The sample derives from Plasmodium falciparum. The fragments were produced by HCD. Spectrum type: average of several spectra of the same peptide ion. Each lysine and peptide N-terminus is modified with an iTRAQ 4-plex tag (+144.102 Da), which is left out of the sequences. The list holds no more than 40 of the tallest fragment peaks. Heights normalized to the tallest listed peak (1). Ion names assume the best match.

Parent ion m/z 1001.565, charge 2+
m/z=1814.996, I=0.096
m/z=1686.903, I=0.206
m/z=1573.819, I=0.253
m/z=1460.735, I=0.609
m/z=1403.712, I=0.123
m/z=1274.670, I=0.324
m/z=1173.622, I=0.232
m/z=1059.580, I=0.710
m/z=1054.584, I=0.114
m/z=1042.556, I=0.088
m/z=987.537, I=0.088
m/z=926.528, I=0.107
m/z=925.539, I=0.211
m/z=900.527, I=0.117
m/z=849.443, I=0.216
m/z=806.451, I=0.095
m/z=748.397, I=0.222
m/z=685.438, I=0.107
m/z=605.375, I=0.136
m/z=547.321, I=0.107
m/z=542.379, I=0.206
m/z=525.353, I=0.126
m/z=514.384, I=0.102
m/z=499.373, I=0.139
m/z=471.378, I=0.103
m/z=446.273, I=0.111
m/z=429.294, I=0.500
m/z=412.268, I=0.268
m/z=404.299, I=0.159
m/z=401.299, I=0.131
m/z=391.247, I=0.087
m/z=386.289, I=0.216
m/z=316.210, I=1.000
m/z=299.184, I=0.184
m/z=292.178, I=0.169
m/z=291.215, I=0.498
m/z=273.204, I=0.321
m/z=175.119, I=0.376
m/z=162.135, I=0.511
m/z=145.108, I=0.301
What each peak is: 291.215 (y1+ +K), 404.299 (y2+ +I), 605.375 (y4+ +SN), 806.451 (y11++), 292.178 (b1+ +F), 391.247 (b2+ +V), 925.539 (b5+ +FKD), 1054.584 (b6+ +E), 273.204 (y1-H2O+), 386.289 (y2-H2O+), 1059.580 (y8-H2O+), 145.108 (intact tag), 926.528 (b5+ isotope)
Shortlist: {"FVFKDEITESNIK": "99%"}
Theoretical neutral mass: 2001.1148 Da
Bond coverage: 7 of 12